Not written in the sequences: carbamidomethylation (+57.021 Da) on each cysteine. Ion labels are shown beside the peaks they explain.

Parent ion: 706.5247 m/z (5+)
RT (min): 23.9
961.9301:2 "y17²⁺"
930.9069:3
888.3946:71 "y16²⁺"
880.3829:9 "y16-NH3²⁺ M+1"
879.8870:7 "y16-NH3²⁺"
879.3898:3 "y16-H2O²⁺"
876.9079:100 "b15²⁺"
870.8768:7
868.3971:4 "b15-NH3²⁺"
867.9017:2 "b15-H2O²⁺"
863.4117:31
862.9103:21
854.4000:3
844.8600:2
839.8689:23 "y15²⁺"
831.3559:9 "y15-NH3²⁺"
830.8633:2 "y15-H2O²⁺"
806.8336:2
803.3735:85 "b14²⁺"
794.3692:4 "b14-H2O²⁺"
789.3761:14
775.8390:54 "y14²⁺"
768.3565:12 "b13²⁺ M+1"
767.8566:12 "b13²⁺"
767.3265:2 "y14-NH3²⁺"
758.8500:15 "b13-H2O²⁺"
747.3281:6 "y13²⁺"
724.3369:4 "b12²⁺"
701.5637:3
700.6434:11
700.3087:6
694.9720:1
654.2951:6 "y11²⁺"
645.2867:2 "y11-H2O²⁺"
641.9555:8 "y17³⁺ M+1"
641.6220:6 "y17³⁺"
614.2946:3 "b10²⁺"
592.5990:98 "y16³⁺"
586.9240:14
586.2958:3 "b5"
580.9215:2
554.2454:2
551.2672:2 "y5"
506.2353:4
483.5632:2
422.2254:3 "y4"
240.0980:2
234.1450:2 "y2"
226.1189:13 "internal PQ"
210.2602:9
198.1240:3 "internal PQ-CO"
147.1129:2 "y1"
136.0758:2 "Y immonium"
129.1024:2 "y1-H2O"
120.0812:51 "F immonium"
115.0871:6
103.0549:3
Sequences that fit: {"NLSRDNRQENYGSAFPQGGENRNENEESTSK selected as M+1": "very likely, 90%"}
Molecular formula: C141H219N49O58; Bond coverage: 14 of 30; Taxon: Homo sapiens; Neutral mass: 3527.587 Da (M+1 peak); Order not fixed by the main ion series: N1-D5, N6-N10, Y11-G12, G19-E20, N21-E26, S28-T29

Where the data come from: The sample is from Homo sapiens. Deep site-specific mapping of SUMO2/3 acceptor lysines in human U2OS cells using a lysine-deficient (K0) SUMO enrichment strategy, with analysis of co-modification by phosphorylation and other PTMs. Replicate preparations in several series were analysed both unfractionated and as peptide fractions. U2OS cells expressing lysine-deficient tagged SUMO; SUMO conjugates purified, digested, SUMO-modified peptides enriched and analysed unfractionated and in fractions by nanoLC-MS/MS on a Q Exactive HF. Sample details: strain: U2OS; material: cells; method: Q Exactive HF; fraction: F2. Proteins were digested with trypsin. MS2 fragmentation method: HCD.